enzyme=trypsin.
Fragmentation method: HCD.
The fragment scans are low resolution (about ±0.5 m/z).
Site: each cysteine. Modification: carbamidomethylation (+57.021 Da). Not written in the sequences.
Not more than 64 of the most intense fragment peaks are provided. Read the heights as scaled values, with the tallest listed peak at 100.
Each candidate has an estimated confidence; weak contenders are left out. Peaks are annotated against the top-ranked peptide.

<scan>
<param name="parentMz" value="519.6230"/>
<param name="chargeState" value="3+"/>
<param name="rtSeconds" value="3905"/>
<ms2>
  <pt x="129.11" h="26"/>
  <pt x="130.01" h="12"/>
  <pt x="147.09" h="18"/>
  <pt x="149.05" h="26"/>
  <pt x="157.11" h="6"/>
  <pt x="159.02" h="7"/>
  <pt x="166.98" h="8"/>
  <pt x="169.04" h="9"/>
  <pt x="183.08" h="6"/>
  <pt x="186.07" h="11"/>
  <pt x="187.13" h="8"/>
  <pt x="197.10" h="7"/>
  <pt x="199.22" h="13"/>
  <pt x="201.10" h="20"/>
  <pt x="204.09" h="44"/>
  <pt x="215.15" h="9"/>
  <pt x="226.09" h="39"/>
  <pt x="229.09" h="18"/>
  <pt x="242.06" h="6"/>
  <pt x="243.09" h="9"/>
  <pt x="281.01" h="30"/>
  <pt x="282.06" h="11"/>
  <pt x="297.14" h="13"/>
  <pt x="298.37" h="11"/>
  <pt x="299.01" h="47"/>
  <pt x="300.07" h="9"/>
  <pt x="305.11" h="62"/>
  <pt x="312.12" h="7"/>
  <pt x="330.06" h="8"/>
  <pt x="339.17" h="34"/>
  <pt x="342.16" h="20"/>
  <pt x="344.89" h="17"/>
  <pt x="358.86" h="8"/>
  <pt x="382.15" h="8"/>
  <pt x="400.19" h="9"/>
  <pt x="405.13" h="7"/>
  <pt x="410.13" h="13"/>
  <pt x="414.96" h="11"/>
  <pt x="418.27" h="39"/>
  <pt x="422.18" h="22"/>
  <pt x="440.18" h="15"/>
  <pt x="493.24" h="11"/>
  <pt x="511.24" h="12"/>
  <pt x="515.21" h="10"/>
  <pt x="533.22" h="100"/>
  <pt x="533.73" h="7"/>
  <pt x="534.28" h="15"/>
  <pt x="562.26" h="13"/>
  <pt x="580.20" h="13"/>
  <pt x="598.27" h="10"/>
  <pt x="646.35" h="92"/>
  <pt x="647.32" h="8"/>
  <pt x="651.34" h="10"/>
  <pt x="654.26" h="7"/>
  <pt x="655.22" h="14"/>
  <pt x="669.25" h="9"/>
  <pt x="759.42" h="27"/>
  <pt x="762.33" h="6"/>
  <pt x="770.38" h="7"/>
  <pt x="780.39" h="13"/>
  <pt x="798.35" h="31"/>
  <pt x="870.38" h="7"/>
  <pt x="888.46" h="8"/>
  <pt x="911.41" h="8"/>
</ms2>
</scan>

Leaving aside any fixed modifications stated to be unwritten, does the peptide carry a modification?
No, none.

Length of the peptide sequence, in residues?
The peptide is 15 residues long.

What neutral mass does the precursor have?
Subtract 1.00728 from the m/z and multiply the result by 3: 1555.847 Da.

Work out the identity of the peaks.
y1+ 147.09; y2+ 204.09; y3+ 305.11; y4+ 418.27; y5+ 533.22; y6+ 646.35; y7+ 759.42; y8+ 888.46; b2+ 169.04; b3+ 297.14; b4+ 410.13; b5+ 511.24; b6+ 598.27; b7+ 669.25; b8+ 798.35; b9+ 911.41; y1-H2O+ 129.11; y2-H2O+ 186.07; y8-H2O+ 870.38; b5-H2O+ 493.24; b6-H2O+ 580.20; b7-H2O+ 651.34; b8-H2O+ 780.39; a4+ 382.15; y4-H2O+ or b8++ 400.19; y6+ 13C 647.32

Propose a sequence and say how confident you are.
APQLTSAELIDLTGK (prob. 98%)

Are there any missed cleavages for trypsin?
No.